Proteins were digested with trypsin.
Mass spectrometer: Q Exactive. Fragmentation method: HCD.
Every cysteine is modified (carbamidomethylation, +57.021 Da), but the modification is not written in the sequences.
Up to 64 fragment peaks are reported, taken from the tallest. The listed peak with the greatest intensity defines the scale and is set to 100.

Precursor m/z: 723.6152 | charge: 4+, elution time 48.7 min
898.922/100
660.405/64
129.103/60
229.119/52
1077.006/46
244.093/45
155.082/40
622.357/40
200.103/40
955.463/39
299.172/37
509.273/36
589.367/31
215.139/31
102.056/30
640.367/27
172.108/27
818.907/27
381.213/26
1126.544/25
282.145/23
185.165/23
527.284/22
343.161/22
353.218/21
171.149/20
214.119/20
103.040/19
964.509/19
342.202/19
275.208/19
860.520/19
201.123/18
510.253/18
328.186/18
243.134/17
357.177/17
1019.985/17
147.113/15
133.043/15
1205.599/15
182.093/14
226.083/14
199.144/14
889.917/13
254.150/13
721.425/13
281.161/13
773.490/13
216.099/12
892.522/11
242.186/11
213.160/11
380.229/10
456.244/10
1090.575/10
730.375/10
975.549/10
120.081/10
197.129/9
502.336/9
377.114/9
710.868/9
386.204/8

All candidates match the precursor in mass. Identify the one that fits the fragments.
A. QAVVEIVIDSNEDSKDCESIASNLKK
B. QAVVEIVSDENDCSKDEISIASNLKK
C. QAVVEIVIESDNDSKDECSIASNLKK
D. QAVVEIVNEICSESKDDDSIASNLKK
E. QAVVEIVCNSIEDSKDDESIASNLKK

Option D: QAVVEIVNEICSESKDDDSIASNLKK.

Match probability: 99%
Fragment matches: 102.056 = immonium E; 129.103 = y_1-H2O; 133.043 = immonium C(cam); 147.113 = y_1; 171.149 = int(VV-CO); 172.108 = a_2; 182.093 = b_2-H2O; 185.165 = int(IV-CO); 197.129 = y_5^3; 199.144 = int(VV); 200.103 = b_2; 201.123 = int(SI); 213.160 = int(IV); 214.119 = int(VN); 215.139 = int(EI-CO); 216.099 = int(NE-CO); 226.083 = int(NE-H2O); 229.119 = int(VE); 242.186 = int(LK); 243.134 = int(EI); 244.093 = int(NE); 275.208 = y_2; 281.161 = b_3-H2O; 282.145 = b_3-NH3; 299.172 = b_3; 328.186 = int(VVE); 342.202 = int(VEI); 343.161 = int(VNE); 357.177 = int(NEI); 377.114 = int(CSE); 380.229 = b_4-H2O; 381.213 = b_4-NH3; 386.204 = int(IASN); 456.244 = int(EIVN); 502.336 = y_4; 509.273 = b_5-H2O; 510.253 = b_5-NH3; 527.284 = b_5; 589.367 = y_5; 622.357 = b_6-H2O; 640.367 = b_6; 660.405 = y_6; 710.868 = y_13^2; 721.425 = b_7-H2O; 773.490 = y_7; 818.907 = y_15^2; 860.520 = y_8; 889.917 = y_16-H2O^2; 898.922 = y_16^2; 955.463 = y_17^2; 964.509 = b_9-H2O; 975.549 = y_9; 1019.985 = y_18^2; 1077.006 = y_19^2; 1090.575 = y_10; 1126.544 = y_20^2; 1205.599 = y_11